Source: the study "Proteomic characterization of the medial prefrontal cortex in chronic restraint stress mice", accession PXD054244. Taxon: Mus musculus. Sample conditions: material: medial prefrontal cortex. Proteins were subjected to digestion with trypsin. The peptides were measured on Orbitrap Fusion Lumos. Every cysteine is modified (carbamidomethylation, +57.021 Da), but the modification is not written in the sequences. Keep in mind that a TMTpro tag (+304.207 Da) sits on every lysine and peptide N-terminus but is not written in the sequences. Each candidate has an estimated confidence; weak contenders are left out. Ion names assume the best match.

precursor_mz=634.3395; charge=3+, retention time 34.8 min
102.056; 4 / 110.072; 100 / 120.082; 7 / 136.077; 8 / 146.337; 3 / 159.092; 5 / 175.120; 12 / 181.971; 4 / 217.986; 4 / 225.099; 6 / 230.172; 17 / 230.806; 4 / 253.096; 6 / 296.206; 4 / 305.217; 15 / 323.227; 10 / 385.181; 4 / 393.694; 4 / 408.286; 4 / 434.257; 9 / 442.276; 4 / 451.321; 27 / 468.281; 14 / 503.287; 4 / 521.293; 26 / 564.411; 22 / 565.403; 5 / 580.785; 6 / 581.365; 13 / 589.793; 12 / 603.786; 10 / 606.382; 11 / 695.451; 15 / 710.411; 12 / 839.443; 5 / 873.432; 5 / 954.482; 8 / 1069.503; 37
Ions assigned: imm(E) = 102.056 | imm(H) = 110.072 | imm(Y) = 136.077 | internal DH-CO = 225.099 | internal DH = 253.096 | cleaved tag = 305.217 | y(1) = 451.321 | b(1) = 468.281 | y(2) = 564.411 | b(2) = 581.365 | b(7)^2+ = 603.786 | y(3) = 695.451 | b(3) = 710.411 | b(4) = 839.443 | b(5) = 954.482 | b(6) = 1069.503
Proposed peptides:
1) YLEEDDHMIK [0.99]
Molecular formula: C72[13C]14H135N15[15N]4O26S | Calculated monoisotopic mass: 1899.9897 Da | Intensity explained: 64% | Cleavages seen: 9 of 9 | Protein match: Nestin (Nes, Q6P5H2) | Protein positions: 897-906 | Measured neutral mass: 1899.997 Da